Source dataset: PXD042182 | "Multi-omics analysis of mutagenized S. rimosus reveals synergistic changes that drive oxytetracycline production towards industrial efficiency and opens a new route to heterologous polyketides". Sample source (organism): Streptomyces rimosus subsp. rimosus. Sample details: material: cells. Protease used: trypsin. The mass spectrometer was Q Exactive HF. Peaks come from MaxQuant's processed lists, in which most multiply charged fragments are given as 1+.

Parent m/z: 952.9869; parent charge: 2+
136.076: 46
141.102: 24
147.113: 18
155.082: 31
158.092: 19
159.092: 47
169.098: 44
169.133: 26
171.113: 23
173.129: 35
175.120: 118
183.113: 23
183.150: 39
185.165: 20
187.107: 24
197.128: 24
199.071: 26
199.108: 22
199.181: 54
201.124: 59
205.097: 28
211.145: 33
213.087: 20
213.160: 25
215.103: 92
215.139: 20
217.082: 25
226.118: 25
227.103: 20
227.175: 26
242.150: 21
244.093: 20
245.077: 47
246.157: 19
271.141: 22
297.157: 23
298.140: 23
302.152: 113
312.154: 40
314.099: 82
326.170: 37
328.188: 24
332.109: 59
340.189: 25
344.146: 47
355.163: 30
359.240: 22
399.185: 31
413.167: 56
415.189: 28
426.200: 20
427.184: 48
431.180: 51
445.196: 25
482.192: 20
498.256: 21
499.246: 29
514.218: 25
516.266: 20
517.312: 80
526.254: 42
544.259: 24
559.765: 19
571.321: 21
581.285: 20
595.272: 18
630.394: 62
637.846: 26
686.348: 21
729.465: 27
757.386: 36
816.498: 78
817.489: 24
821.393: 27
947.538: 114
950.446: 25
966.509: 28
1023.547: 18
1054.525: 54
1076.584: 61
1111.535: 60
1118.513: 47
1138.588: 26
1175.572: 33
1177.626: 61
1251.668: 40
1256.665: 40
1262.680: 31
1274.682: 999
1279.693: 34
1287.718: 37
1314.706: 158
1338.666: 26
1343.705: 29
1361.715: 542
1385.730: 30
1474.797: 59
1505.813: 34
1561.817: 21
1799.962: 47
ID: VDESLSPTEMSVLGTLAR
Posterior probability: 99%
Modified residues: none
Theoretical neutral mass: 1903.9561 Da
Cleavages seen: 15 of 17
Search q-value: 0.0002
Taxon: Streptomyces rimosus
Observed mass: 1903.959 Da
Order taken from the database: V1-D2, G14-T15
Matched peaks:
175.120 y1
246.157 y2
359.240 y3
517.312 y5
630.394 y6
729.465 y7
816.498 y8
947.538 y9
1076.584 y10
1177.626 y11
1274.682 y12
637.846 y12++
1361.715 y13
1474.797 y14
1561.817 y15
215.103 b2
344.146 b3
431.180 b4
544.259 b5
158.092 y1-NH3
1256.665 y12-H2O
1343.705 y13-H2O
413.167 b4-H2O
526.254 b5-H2O
187.107 a2
516.266 a5
171.113 int LG
173.129 int SL-CO
183.113 int SL-H2O
185.165 int VL-CO
197.128 int TL-H2O
199.071 int ES-H2O
199.108 int PT
201.124 int SL
213.160 int VL
215.139 int TL
217.082 int ES
245.077 int DE
314.099 int DES-H2O
332.109 int DES
445.196 int DESL